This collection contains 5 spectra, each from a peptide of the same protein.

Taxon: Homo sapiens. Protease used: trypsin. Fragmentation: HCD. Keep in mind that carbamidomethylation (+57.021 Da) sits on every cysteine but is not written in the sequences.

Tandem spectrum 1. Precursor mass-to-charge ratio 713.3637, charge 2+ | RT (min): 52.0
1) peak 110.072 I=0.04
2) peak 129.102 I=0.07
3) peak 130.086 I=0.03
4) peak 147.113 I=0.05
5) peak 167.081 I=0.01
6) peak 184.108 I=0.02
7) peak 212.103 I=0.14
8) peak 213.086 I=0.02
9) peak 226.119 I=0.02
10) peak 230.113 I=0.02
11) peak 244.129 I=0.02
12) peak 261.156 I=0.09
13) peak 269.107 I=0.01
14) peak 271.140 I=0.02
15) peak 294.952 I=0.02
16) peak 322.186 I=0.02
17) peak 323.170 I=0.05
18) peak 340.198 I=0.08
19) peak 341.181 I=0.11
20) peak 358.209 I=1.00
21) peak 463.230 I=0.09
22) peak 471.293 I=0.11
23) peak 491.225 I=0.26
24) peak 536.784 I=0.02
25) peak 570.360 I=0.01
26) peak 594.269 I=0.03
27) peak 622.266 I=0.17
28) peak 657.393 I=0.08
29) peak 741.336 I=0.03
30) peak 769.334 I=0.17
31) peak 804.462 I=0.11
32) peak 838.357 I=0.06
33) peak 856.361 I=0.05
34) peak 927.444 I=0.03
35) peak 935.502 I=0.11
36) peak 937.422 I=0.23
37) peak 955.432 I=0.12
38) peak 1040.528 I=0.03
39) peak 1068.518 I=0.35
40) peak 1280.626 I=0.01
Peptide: [Gln->pyro-Glu]-QELHMFSVIPNK - near certain
What each peak is: y1 147.113, y2 261.156, y3 358.209, y4 471.293, y5 570.360, y6 657.393, y7 804.462, y8 935.502, y9 2+ 536.784, b4 491.225, b5 622.266, b6 769.334, b7 856.361, b8 955.432, b9 1068.518, y1-H2O 129.102, y1-NH3 130.086, y2-NH3 244.129, y3-H2O 340.198, y3-NH3 341.181, b7-H2O 838.357, b8-H2O 937.422, a2 213.086, a4 463.230, a5 594.269, a6 741.336, a8 927.444, a9 1040.528, PN-CO internal 184.108, PN internal 212.103, HM internal 269.107, H immonium 110.072

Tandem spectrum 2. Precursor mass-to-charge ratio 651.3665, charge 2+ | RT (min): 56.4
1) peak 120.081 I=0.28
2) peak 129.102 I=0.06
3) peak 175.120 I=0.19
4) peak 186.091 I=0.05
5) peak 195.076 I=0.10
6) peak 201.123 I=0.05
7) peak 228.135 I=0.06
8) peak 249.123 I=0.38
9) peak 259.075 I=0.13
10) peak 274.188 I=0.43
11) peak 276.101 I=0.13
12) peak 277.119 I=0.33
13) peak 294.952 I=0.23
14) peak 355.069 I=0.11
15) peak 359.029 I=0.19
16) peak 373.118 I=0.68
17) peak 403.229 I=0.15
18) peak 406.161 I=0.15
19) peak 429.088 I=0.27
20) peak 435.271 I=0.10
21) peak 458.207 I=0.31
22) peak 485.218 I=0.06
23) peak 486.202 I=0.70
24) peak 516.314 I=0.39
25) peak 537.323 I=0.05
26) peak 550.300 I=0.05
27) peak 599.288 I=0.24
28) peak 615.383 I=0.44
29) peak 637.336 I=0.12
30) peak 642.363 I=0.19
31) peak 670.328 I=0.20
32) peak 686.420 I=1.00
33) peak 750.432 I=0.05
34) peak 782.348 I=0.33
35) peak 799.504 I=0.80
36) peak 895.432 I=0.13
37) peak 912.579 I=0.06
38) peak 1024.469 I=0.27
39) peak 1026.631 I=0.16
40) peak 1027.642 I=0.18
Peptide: QM[Oxidation]NLLAVLEVR - near certain
What each peak is: y1 175.120, y2 274.188, y3 403.229, y4 516.314, y5 615.383, y6 686.420, y7 799.504, y9 1026.631, b2 276.101, b2-NH3 259.075, b3-NH3 373.118, b4-H2O 485.218, b4-NH3 486.202, b5-NH3 599.288, b6-NH3 670.328, precursor-H2O 2+ 642.363, NL internal 228.135, y9 M+1 1027.642

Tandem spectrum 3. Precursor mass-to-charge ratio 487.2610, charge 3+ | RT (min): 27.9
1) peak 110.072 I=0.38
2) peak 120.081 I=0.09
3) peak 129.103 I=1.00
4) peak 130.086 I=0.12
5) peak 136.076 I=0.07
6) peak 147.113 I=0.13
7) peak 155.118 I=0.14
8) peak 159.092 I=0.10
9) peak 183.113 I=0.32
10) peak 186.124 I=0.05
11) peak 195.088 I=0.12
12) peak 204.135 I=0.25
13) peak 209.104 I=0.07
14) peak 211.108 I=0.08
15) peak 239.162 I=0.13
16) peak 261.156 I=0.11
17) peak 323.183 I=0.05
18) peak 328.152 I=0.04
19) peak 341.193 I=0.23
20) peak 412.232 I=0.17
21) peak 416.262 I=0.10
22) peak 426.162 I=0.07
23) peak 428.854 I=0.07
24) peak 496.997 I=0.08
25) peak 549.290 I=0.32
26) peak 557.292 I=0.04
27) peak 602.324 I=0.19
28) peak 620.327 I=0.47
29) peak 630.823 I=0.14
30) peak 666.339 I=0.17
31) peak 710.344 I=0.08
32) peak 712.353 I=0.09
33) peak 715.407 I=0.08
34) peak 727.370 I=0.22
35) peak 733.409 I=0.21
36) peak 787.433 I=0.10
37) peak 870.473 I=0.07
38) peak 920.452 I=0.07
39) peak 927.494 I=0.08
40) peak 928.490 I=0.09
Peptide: KAFWGHLAHAHGK - near certain
What each peak is: y1 147.113, y2 204.135, y3 341.193, y4 412.232, y5 549.290, y6 620.327, y7 733.409, y8 870.473, y9 927.494, y10 2+ 557.292, y11 2+ 630.823, y12 2+ 666.339, b6 727.370, y1-H2O 129.103, y1-NH3 130.086, y2-H2O 186.124, y3-H2O 323.183, b2-NH3 183.113, b6-NH3 710.344, GH internal 195.088, AH internal 209.104, H immonium 110.072, F immonium 120.081, W immonium 159.092, y9 M+1 928.490

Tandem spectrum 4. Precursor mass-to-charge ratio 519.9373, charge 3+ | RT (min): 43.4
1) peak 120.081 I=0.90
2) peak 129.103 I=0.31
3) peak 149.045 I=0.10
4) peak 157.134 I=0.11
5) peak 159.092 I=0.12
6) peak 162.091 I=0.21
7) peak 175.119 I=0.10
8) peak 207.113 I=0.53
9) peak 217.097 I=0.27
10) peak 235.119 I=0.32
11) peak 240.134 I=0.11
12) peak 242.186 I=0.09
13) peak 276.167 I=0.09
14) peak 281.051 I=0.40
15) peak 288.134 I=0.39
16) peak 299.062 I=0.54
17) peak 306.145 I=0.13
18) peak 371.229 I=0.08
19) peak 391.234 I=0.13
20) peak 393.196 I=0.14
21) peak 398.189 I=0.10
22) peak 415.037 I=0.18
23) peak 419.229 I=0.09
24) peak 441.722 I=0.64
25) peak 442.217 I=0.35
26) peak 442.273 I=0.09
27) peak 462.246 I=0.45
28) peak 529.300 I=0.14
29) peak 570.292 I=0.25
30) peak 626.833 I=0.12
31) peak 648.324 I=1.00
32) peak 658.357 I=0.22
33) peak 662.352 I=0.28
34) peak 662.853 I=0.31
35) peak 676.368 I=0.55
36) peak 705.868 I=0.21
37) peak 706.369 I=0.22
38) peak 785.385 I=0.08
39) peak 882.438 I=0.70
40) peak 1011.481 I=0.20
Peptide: FSAIKEPHWWTR - near certain
What each peak is: y1 175.119, y2 276.167, y3 462.246, y4 648.324, y5 785.385, y5 2+ 393.196, y6 882.438, y6 2+ 441.722, y7 1011.481, y8 2+ 570.292, y9 2+ 626.833, y10 2+ 662.352, y11 2+ 705.868, b3 306.145, b4 419.229, b6 676.368, b2-H2O 217.097, b3-H2O 288.134, b6-H2O 658.357, a2 207.113, a4 391.234, PH internal 235.119, IK internal 242.186, IKE internal 371.229, F immonium 120.081, W immonium 159.092, y10 2+ M+1 662.853, y11 2+ M+1 706.369

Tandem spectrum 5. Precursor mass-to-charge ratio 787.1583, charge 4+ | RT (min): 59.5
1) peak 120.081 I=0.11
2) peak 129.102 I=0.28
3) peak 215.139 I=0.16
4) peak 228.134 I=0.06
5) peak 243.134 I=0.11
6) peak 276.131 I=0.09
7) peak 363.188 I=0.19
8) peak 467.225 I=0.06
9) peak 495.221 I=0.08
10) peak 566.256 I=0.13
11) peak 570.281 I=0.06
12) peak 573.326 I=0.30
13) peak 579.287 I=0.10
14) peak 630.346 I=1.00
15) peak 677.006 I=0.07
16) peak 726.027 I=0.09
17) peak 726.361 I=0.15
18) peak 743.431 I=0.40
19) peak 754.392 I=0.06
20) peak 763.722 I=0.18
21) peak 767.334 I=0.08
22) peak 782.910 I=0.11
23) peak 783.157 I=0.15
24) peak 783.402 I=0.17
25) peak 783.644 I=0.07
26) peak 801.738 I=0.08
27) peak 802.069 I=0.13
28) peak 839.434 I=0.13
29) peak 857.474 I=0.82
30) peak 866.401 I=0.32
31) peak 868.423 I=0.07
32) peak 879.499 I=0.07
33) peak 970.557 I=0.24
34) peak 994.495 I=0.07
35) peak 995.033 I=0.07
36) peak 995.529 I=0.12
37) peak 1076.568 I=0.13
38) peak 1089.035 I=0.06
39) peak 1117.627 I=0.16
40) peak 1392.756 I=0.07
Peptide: LEDHASNVKYTMHKVFQFLNLGPLSEK - near certain
What each peak is: y3 363.188, y5 573.326, y6 630.346, y7 743.431, y8 857.474, y9 970.557, y10 1117.627, y12 1392.756, y17 2+ 995.033, y18 2+ 1076.568, b2 243.134, b4 495.221, b5 566.256, b7 767.334, b8 866.401, b9 994.495, b10 2+ 579.287, b17 3+ 677.006, b18 3+ 726.027, b19 3+ 763.722, b20 3+ 801.738, b21 3+ 839.434, y1-H2O 129.102, b10-H2O 2+ 570.281, a2 215.139, a4 467.225, precursor-NH3 4+ 782.910, LN internal 228.134, F immonium 120.081, b18 3+ M+1 726.361, precursor-NH3 4+ M+1 783.157, precursor-NH3 4+ M+2 783.402, b20 3+ M+1 802.069, y17 2+ M+1 995.529

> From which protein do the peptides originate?
Carbohydrate sulfotransferase 15 (CHST15, Q7LFX5).

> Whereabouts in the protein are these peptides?
QMNLLAVLEVR (51-61), QELHMFSVIPNK (179-190), KAFWGHLAHAHGK (234-246), FSAIKEPHWWTR (281-292), LEDHASNVKYTMHKVFQFLNLGPLSEK (478-504).

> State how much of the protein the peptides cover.
Residue count: 75 covered of 561 total (13%).